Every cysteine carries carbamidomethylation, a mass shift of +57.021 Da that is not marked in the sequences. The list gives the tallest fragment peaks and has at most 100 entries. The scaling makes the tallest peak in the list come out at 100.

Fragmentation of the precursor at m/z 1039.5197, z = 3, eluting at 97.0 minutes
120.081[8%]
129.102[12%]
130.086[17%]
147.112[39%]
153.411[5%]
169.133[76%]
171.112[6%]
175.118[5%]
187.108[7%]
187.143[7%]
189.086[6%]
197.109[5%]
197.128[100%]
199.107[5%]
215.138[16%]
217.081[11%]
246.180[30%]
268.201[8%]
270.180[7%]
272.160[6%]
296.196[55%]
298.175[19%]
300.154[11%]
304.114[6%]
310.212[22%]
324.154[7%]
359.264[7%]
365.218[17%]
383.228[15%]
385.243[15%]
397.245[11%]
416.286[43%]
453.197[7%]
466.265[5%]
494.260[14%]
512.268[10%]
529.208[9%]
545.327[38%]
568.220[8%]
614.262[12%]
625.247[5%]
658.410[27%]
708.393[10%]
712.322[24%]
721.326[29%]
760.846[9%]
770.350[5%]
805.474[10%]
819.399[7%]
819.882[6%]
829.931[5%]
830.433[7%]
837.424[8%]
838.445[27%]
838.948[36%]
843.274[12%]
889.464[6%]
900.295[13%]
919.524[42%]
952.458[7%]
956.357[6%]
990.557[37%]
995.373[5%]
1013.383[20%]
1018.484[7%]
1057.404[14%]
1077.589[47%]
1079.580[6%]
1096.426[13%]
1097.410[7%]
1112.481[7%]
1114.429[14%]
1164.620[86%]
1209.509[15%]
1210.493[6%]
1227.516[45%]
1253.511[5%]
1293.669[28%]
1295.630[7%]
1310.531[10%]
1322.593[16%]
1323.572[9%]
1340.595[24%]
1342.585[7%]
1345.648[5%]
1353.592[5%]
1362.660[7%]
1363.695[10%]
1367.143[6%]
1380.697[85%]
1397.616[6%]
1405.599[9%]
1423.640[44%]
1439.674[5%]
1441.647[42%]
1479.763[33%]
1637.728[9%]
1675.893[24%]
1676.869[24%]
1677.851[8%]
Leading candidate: LTIGPPEEDCDITPVVSESSANFIEGLVK
Assignment confidence: 99%
Mass error: +3.3 ppm
Matched intensity: 72%
Backbone bonds with an ion: 22 of 28
Precursor neutral mass: 3115.537 Da
Peak identities: imm. F 120.081 | y1-H2O 129.102 | y1-NH3 130.086 | y1 147.112 | internal-IG 171.112 | internal-VS 187.108 | a2 187.143 | internal-SE-CO 189.086 | b2-H2O 197.128 | internal-TP 199.107 | b2 215.138 | internal-SE 217.081 | y2 246.180 | internal-GLV 270.180 | internal-TIG 272.160 | internal-PVV 296.196 | internal-TPV 298.175 | internal-IEG 300.154 | internal-SES 304.114 | b3-H2O 310.212 | internal-PPE 324.154 | y3 359.264 | internal-IGPP 365.218 | internal-PVVS 383.228 | b4 385.243 | internal-TPVV 397.245 | y4 416.286 | internal-PPEE 453.197 | internal-PVVSE 512.268 | y5 545.327 | internal-PPEED 568.220 | y6 658.410 | b7 708.393 | y7 805.474 | y16-NH3++ 829.931 | y16-NH3++ M+1 830.433 | y16++ 838.445 | y16++ M+1 838.948 | y8 919.524 | b9 952.458 | y9 990.557 | y10 1077.589 | b10 1112.481 | y11 1164.620 | b11-H2O 1209.509 | b11 1227.516 | y12 1293.669 | b12-H2O 1322.593 | b12 1340.595 | y13 1380.697 | b13-H2O 1423.640 | b13 1441.647 | y14 1479.763 | y16 1675.893

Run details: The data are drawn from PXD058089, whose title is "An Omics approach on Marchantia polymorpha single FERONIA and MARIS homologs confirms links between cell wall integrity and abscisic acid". Origin (species): Marchantia polymorpha. Experimental condition: run type: fraction series; material: thallus with rhizoids; pooled conditions: Tak-1, Tak-2, Mpfer-1, Mpmri-1; extract: strong cation exchange fractionation; fraction: SCX fraction 7. Proteolysis: trypsin. Instrument and fragmentation method: Q Exactive Plus, HCD.